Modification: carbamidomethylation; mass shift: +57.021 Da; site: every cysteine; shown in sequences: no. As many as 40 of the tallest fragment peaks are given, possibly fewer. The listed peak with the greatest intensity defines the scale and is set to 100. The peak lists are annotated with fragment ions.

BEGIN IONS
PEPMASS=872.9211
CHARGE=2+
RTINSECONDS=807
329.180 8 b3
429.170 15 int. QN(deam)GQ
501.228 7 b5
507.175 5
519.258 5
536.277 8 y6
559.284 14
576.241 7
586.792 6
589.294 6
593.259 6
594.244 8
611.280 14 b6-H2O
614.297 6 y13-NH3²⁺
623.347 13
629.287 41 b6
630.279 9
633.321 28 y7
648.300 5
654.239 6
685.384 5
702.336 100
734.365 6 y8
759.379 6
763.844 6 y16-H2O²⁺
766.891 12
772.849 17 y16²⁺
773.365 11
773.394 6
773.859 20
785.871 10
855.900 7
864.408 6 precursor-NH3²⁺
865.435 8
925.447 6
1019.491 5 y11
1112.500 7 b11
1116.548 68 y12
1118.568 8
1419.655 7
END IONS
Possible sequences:
1) SIQN(deam)GQPPTSTPASSGSK | 0.85
Monoisotopic mass: 1743.8275 Da | Mass error: +0.1 ppm | Backbone bonds with an ion: 8 of 17 | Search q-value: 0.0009 | Protein match: Signal-induced proliferation-associated 1-like protein 3 (SIPA1L3, O60292) | Residues: 119-136

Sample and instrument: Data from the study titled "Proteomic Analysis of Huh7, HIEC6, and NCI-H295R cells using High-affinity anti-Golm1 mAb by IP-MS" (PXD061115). Taxon: Homo sapiens. Sample conditions: strain: NCI-H295R; treatment: control IgG pull-down; extract: immunoprecipitation. Protein digestion was performed with trypsin. MS instrument: Bruker Daltonics timsTOF series.